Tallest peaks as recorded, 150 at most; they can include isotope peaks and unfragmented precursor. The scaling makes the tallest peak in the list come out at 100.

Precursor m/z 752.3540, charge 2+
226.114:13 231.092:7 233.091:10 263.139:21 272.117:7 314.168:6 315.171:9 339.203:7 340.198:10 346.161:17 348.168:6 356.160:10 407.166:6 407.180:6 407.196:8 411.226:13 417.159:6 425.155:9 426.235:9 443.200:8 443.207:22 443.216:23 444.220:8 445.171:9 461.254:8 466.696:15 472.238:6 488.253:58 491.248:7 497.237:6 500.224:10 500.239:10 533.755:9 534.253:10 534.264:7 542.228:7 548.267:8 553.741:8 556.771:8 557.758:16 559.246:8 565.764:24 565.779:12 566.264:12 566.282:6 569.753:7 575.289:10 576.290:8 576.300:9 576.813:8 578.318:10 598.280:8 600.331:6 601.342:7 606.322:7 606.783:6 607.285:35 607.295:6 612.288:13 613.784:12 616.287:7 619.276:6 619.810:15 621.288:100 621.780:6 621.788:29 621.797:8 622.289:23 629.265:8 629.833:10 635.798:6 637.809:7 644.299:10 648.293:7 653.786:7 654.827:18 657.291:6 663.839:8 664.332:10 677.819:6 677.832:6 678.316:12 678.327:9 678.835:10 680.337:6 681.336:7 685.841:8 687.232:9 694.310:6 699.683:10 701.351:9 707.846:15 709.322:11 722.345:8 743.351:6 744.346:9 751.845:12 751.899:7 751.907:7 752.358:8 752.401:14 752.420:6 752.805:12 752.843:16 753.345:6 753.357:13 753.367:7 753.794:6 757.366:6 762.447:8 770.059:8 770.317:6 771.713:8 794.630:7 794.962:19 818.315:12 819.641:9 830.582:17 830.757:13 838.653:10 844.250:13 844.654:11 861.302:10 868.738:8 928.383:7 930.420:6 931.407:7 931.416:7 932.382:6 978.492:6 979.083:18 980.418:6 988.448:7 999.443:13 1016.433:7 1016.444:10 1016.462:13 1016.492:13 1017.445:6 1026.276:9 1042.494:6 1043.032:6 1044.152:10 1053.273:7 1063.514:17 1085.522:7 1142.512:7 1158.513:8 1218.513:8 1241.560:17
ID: VVDGEKEGDSPQLM (prob. 90%)
Modified residues: none | Formula: C62H102N16O25S | Calculated monoisotopic mass: 1502.6923 Da | Protein match: Villin-1 (Vil1, Q62468) | Measured neutral mass: 1502.693 Da | Order not fixed by the main ion series: V1-D3, G4-E5, K6-E7, G8-D9, P11-Q12
Labelled peaks:
y2	263.14
b3	314.17
internal PQL	339.20
internal SPQL	426.24
a5	472.24
y4	488.25
b10-NH3++	500.22
b5	500.24
y5	575.29
b12-H2O++	612.29
b12++	621.29
b12++ 13C	621.79
b12++ 13C2	622.29
b13++	677.83
y13-NH3++	694.31
p-H2O++	743.35
p++	752.36
b7	757.37
b10-NH3	999.44
b10	1016.44
b10 13C	1017.45
b12	1241.56

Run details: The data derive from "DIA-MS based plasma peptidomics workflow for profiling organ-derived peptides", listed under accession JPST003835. Species of origin: Mus musculus. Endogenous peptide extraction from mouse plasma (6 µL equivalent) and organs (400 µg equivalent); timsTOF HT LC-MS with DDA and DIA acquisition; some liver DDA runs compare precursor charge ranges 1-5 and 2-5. Sample details: material: kidney; extract: endogenous peptide extract. The peptides went into the measurement without being digested by a protease. Instrument for these spectra: timsTOF HT.